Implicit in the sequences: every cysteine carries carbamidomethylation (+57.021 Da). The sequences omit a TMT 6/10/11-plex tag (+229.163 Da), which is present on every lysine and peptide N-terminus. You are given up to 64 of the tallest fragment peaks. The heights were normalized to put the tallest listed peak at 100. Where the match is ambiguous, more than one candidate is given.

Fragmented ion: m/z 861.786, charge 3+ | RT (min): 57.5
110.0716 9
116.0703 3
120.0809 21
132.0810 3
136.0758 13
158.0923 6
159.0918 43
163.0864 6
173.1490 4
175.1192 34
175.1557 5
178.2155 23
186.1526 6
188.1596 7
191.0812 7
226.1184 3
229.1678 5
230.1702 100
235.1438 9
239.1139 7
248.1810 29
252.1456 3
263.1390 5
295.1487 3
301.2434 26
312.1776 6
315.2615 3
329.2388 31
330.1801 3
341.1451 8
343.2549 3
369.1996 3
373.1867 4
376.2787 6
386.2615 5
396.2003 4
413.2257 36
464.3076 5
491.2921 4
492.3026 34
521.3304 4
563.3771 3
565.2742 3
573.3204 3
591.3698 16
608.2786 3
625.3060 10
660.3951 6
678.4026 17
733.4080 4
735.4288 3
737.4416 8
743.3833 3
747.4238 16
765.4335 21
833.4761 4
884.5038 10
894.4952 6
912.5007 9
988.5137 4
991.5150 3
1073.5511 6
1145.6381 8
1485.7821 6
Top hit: VYVSSFWPQDYKPDTHR (confidence 99%)
Share of listed intensity explained: 76%
Bonds covered: 12 of 16
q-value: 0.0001
Species: Mus musculus
Measured neutral mass: 2582.336 Da
Annotated peaks:
110.0716 9 immonium H
116.0703 3 none
120.0809 21 immonium F
132.0810 3 none
136.0758 13 immonium Y
158.0923 6 y1-NH3
159.0918 43 immonium W
163.0864 6 none
173.1490 4 none
175.1192 34 y1
175.1557 5 none
178.2155 23 none
186.1526 6 none
188.1596 7 none
191.0812 7 none
226.1184 3 internal PQ
229.1678 5 none
230.1702 100 intact tag
235.1438 9 internal YV-CO
239.1139 7 internal TH
248.1810 29 none
252.1456 3 none
263.1390 5 internal YV
295.1487 3 y2-NH3
301.2434 26 a1
312.1776 6 y2
315.2615 3 none
329.2388 31 b1
330.1801 3 none
341.1451 8 internal PQD
343.2549 3 none
369.1996 3 none
373.1867 4 none
376.2787 6 none
386.2615 5 none
396.2003 4 y3-NH3
413.2257 36 y3
464.3076 5 a2
491.2921 4 none
492.3026 34 b2
521.3304 4 internal YK
563.3771 3 a3
565.2742 3 none
573.3204 3 y7²⁺
591.3698 16 b3
608.2786 3 y5-NH3
625.3060 10 y5
660.3951 6 b4-H2O
678.4026 17 b4
733.4080 4 internal DYKP
735.4288 3 none
737.4416 8 a5
743.3833 3 y10²⁺
747.4238 16 b5-H2O
765.4335 21 b5
833.4761 4 none
884.5038 10 a6
894.4952 6 b6-H2O
912.5007 9 b6
988.5137 4 none
991.5150 3 none
1073.5511 6 none
1145.6381 8 none
1485.7821 6 none

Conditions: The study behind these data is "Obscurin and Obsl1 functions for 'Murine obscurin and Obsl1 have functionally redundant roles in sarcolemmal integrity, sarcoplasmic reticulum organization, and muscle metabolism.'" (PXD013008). The specimen is from Mus musculus. Recorded for this sample: run type: fraction series; material: soleus muscle. Proteolysis: trypsin. Fragment spectra were generated by HCD and measured on LTQ Orbitrap Elite.